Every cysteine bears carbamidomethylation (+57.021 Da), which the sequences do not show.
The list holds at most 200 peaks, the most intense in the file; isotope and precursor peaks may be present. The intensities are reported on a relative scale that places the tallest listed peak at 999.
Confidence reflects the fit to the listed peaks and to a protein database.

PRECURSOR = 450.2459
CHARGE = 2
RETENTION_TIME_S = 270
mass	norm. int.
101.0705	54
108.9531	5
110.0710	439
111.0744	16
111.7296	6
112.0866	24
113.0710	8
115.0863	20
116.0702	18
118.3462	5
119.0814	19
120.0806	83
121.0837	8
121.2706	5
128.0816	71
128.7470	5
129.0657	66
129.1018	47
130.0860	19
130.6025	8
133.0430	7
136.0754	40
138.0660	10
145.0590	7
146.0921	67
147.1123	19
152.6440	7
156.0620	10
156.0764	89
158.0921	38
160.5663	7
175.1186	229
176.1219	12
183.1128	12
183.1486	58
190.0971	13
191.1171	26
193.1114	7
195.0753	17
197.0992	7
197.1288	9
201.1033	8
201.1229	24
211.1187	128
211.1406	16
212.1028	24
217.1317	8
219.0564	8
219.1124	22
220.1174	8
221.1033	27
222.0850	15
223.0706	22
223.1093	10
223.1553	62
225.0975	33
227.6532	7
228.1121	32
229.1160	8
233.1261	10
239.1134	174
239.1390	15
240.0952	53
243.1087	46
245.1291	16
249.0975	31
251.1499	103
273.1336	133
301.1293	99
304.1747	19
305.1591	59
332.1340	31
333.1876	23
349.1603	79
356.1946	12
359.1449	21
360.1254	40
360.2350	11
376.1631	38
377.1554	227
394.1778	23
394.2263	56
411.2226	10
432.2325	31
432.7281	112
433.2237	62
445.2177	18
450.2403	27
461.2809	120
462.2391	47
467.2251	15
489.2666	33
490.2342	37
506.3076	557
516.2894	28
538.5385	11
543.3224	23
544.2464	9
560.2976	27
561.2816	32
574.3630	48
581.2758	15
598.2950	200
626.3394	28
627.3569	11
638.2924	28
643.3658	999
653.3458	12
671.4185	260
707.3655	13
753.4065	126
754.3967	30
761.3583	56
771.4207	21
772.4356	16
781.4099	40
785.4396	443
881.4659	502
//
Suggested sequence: QQHLAFR - fairly confident, 95%
Modifications: none
Mass error: -0.1 ppm
Share of listed intensity explained: 46%
Cleavages seen: 4 of 6
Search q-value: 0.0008
Observed mass: 898.477 Da
Residues whose order the peaks leave open: L4-F6
Peak assignments:
  101.07 a1
  110.07 imm H
  111.07 imm H M+1
  112.09 imm R-NH3
  120.08 imm F
  121.08 imm F M+1
  158.09 y1-NH3
  175.12 y1
  176.12 y1 M+1
  191.12 int. AF-CO
  219.11 int. AF
  220.12 int. AF M+1
  223.16 int. HL-CO
  239.11 b2-H2O
  240.10 b2-NH3
  245.13 b4-H2O^2
  251.15 int. HL
  304.17 y2-H2O
  305.16 y2-NH3
  377.16 b3-NH3
  394.18 b3
  490.23 b4-NH3
  506.31 y4
  560.30 b5-H2O
  561.28 b5-NH3
  626.34 y5-NH3
  643.37 y5
  707.37 b6-H2O
  754.40 y6-NH3
  771.42 y6

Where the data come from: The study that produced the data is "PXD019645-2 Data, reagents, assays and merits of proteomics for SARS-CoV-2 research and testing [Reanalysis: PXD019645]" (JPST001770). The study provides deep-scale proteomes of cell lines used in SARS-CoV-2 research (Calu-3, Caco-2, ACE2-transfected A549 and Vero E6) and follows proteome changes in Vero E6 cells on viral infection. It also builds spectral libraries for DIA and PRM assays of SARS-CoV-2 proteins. Digest: trypsin. MS instrument: Orbitrap Fusion Lumos.